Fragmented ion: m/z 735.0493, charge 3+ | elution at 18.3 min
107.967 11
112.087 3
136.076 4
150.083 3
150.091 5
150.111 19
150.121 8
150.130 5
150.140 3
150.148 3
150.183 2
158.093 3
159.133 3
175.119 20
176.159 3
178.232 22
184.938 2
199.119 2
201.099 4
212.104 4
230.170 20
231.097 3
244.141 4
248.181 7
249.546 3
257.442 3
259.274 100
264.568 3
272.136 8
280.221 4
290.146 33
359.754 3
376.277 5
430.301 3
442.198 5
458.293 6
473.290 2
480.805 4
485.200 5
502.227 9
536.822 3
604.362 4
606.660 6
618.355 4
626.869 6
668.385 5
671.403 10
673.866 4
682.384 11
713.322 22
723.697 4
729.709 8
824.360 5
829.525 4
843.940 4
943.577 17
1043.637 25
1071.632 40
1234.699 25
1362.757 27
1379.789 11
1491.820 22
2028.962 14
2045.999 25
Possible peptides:
- (tmt)-K(tmt)NQNQYQQPNPDDR, probability 99%
Modifications: a TMT 6/10/11-plex tag on the N-terminus and a TMT 6/10/11-plex tag on K1
Calculated monoisotopic mass: 2202.1183 Da
Precursor error: +3.5 ppm
Intensity explained: 40%
Bonds covered: 9 of 13
From protein: Small, acid-soluble spore protein Tlp (tlp, Q45060)
Position in protein: 3-16
Protein's organism: Bacillus subtilis
Termini: one end was not made by the enzyme
Residues the ladder does not order: K1-Q3, P9-N10, P11-D12
Fragment matches: 1071.63 -> b(5), 290.15 -> y(2), 1362.76 -> b(7), 1234.70 -> b(6), 1043.64 -> a(5), 713.32 -> y(6), 175.12 -> y(1), 230.17 -> cleaved tag, 943.58 -> b(4), 502.23 -> y(4), 272.14 -> y(2)-H2O, 824.36 -> y(7)-NH3, 485.20 -> y(4)-NH3, 136.08 -> imm(Y), 829.53 -> b(3), 112.09 -> imm(R-NH3), 158.09 -> y(1)-NH3

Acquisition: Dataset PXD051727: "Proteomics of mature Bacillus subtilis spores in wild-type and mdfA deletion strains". Sampled organism(s): Bacillus subtilis PY79. Experimental condition: strain: PY79; material: mature spores; extract: high pH reversed-phase peptide fraction; fraction: 3. Protein digestion was performed with trypsin. Analysis was carried out on Orbitrap Fusion.